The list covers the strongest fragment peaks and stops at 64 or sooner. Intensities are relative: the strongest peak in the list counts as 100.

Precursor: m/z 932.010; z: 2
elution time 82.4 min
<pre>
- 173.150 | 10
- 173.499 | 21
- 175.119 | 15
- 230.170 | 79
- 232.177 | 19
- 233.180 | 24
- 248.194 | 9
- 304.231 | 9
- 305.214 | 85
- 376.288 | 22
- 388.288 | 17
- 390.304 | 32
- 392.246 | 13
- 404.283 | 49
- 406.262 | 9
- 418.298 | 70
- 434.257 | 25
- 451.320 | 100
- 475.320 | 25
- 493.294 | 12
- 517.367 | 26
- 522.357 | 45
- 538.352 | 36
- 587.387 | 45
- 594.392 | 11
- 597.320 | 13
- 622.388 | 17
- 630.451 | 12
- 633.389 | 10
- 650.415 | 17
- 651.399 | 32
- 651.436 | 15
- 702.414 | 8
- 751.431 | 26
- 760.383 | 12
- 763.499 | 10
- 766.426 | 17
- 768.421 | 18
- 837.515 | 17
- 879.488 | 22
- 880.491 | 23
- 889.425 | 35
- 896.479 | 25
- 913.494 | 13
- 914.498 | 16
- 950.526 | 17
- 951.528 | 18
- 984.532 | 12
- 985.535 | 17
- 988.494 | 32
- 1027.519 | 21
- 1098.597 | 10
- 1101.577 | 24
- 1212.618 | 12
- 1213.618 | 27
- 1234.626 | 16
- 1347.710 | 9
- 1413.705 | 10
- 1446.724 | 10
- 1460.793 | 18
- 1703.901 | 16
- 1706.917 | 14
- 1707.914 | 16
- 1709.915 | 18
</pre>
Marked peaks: y(1) (451.32), intact tag (305.21), b(1) (418.30), y(2) (522.36), y(3) (651.40), a(1) (390.30), b(4) (751.43), b(2) (475.32), b(5) iso1 (880.49), b(5) (879.49), b(6) iso1 (951.53), y(4) (766.43), b(6) (950.53), b(3) (622.39), y(5) (913.49), b(8) (1212.62), y(6) (984.53), a(3) (594.39), y(3)-H2O (633.39)
Match: [TMTpro]-LGFEQAFDEAK[TMTpro]
Confidence: firm
Cleavages seen: 10 of 10
Protein match: Rho guanine nucleotide exchange factor 17 (Arhgef17, A0A0G2JXT9)
Taxon: Rattus norvegicus
Order not fixed by the main ion series: none
Probable second peptide in the scan: [TMTpro]-VLISQSTEDIVLSR, charge 2, m/z 932.54; its peaks: y(1) (175.12), b(2) (517.37), y(5) (587.39), b(3) (630.45), y(6) (702.41), y(11) (1234.63), y(12) (1347.71), y(13) (1460.79)

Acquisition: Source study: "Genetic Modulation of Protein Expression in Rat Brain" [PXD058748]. The sample was prepared from Rattus norvegicus. Sample conditions: material: whole brain. Digestion was done with trypsin. Which instrument and fragmentation? Orbitrap Fusion and HCD.